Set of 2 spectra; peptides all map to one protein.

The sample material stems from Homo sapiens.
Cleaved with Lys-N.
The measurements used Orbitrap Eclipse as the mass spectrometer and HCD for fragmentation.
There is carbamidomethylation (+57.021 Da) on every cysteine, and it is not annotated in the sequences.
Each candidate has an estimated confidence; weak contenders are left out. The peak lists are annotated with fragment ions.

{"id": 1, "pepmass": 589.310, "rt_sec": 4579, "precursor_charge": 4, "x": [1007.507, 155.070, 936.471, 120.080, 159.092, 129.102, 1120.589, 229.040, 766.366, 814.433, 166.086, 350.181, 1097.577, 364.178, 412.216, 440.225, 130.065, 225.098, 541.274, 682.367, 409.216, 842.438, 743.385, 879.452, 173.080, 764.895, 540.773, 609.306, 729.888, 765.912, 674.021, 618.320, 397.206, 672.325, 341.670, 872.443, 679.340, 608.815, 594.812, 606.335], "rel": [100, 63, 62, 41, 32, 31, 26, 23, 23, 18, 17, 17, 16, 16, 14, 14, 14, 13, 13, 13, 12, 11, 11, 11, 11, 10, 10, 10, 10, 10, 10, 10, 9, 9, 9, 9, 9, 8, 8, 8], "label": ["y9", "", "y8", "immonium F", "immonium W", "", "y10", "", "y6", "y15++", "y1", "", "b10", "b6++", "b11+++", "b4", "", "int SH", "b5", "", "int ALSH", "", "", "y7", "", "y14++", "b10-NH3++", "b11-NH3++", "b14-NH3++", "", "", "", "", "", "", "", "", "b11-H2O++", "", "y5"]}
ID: KSSHTWVALSHIAGLCNRAVF
Probability: 99%

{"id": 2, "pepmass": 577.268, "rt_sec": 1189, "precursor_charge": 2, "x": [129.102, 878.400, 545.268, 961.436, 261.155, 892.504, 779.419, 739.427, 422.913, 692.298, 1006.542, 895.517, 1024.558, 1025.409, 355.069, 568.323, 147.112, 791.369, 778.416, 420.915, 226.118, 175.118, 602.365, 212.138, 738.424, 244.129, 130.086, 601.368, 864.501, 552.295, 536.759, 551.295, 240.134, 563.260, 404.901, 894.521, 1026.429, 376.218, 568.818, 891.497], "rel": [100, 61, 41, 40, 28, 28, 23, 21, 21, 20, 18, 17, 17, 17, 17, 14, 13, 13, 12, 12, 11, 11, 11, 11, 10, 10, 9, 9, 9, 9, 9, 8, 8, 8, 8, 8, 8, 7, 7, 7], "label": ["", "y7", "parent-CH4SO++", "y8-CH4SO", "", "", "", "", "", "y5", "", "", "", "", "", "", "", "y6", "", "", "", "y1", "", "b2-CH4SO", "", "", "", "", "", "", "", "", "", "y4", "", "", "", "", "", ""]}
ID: KM[Oxidation]SVEEVCR
Probability: 99%
Likely co-fragmented peptide: KEGVHGGLINK (2+), giving 147.112 = y1; 261.155 = y2; 551.295 = b5; 601.368 = y6; 738.424 = y7; 778.416 = b8; 891.497 = b9

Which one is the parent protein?
Sodium/potassium-transporting ATPase subunit alpha-3 (ATP1A3, P13637).

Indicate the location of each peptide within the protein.
KMSVEEVCR (35-43), KSSHTWVALSHIAGLCNRAVF (403-423).

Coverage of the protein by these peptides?
The protein has 1013 residues and they cover 30 of them (3%).